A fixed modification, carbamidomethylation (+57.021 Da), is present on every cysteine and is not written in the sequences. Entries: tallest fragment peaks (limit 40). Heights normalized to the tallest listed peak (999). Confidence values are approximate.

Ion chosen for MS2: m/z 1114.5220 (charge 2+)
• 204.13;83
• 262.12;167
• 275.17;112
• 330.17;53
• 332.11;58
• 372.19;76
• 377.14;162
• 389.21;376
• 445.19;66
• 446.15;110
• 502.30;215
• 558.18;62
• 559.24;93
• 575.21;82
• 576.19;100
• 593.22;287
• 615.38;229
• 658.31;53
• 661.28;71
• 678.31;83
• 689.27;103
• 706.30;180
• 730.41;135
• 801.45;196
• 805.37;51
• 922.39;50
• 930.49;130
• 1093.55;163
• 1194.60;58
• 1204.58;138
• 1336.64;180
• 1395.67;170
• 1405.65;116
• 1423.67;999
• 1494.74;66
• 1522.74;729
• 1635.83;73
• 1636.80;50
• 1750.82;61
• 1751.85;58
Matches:
1) FNDTDIVS[Formyl]NTYEADLINAGK	more likely than not, 70%
2) FNDTDIVSNT[Formyl]YEADLINAGK	less likely, 15%
3) another sequence or form	less likely, 15%
Positional isomers that this scan does not fully resolve.
Protein: PKD domain containing protein (Fjoh_1123, A5FKW5); Species: Flavobacterium johnsoniae; Precursor neutral mass: 2227.029 Da
Annotation for the first candidate: y2 (204.13), b2 (262.12), y3 (275.17), int(TDI) (330.17), int(DTD) (332.11), y4-NH3 (372.19), b3 (377.14), y4 (389.21), int(DTDI) (445.19), int(NDTD) (446.15), y5 (502.30), b5-H2O (575.21), b5-NH3 (576.19), b5 (593.22), y6 (615.38), a6 (678.31), b6-NH3 (689.27), b6 (706.30), y7 (730.41), y8 (801.45), b7 (805.37), y9 (930.49), y10 (1093.55), y11 (1194.60), y13-H2O (1405.65), y13 (1423.67), y14 (1522.74), y15 (1635.83)

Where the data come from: Organism of origin: Flavobacterium johnsoniae. Recorded for this sample: strain: CJ1827 (streptomycin-resistant derivative of ATCC 17061); material: cell lysate; medium: Casitone Yeast Extract (CYE); extract: anti-GFP co-immunoprecipitation after DSSO cross-linking. Protease for the digest: trypsin. Acquisition instrument: Q Exactive Plus. Charge deconvolution was applied to those fragments whose charge was readable.